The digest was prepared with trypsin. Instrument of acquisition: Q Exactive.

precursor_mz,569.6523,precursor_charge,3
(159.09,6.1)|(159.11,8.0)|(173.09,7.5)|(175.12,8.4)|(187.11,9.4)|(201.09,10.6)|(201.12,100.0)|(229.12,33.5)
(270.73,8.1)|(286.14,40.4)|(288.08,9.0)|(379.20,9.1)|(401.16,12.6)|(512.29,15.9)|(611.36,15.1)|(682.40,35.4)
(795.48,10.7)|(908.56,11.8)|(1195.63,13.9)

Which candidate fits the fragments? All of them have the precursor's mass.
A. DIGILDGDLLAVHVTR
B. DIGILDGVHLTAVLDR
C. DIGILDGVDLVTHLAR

Candidate A.

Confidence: confident, 99%
Ion assignments: 201.12 is a2, 286.14 is b3, 682.40 is y6, 229.12 is b2, 512.29 is y4, 611.36 is y5, 401.16 is int LDGD, 908.56 is y8, 795.48 is y7, 175.12 is y1